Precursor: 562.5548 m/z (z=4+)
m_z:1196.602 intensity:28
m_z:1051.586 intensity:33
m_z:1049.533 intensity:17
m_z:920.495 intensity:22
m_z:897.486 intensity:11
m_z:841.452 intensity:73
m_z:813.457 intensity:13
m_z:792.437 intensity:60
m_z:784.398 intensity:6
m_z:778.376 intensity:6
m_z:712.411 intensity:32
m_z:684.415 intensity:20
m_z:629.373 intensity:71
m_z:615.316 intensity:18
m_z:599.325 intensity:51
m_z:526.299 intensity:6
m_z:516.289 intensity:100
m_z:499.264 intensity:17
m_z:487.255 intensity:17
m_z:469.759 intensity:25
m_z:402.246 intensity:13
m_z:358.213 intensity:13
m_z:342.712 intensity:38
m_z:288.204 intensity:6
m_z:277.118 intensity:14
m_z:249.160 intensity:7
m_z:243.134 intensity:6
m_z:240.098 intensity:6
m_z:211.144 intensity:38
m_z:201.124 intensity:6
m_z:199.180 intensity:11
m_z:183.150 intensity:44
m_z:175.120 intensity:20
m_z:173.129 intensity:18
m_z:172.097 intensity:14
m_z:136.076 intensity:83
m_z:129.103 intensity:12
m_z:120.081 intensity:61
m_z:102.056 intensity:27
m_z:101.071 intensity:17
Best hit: TVRQNLEPLFEQYINNLR
Reliability: firm
Also possible: none close
Modifications: none
Formula: C100H159N29O30
Precursor mass error: +4.1 ppm
Explained intensity: 90%
Bond coverage: 14 of 17
Precursor neutral mass: 2246.190 Da
Ions assigned:
m_z:1196.602 intensity:28 assignment:y9
m_z:1051.586 intensity:33 assignment:b9
m_z:1049.533 intensity:17 assignment:y8
m_z:920.495 intensity:22 assignment:y7
m_z:897.486 intensity:11 assignment:none
m_z:841.452 intensity:73 assignment:b7
m_z:813.457 intensity:13 assignment:a7
m_z:792.437 intensity:60 assignment:y6
m_z:784.398 intensity:6 assignment:none
m_z:778.376 intensity:6 assignment:int PLFEQY
m_z:712.411 intensity:32 assignment:b6
m_z:684.415 intensity:20 assignment:a6
m_z:629.373 intensity:71 assignment:y5
m_z:615.316 intensity:18 assignment:int PLFEQ
m_z:599.325 intensity:51 assignment:b5
m_z:526.299 intensity:6 assignment:b9^2
m_z:516.289 intensity:100 assignment:y4
m_z:499.264 intensity:17 assignment:y4-NH3
m_z:487.255 intensity:17 assignment:int EPLF
m_z:469.759 intensity:25 assignment:b8^2
m_z:402.246 intensity:13 assignment:y3
m_z:358.213 intensity:13 assignment:int PLF
m_z:342.712 intensity:38 assignment:none
m_z:288.204 intensity:6 assignment:y2
m_z:277.118 intensity:14 assignment:int FE
m_z:249.160 intensity:7 assignment:none
m_z:243.134 intensity:6 assignment:int LE
m_z:240.098 intensity:6 assignment:none
m_z:211.144 intensity:38 assignment:int PL
m_z:201.124 intensity:6 assignment:b2
m_z:199.180 intensity:11 assignment:none
m_z:183.150 intensity:44 assignment:int PL-CO
m_z:175.120 intensity:20 assignment:y1
m_z:173.129 intensity:18 assignment:a2
m_z:172.097 intensity:14 assignment:none
m_z:136.076 intensity:83 assignment:imm Y
m_z:129.103 intensity:12 assignment:none
m_z:120.081 intensity:61 assignment:imm F
m_z:102.056 intensity:27 assignment:imm E
m_z:101.071 intensity:17 assignment:imm Q

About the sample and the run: Sample origin: Homo sapiens. Recorded for this sample: material: stimulated saliva; extract: LysC and trypsin digest; method: nano-LC C18 reversed phase, Q Exactive HF, top12 DDA HCD. The peptides result from digestion with trypsin. Ion dissociation was performed by HCD.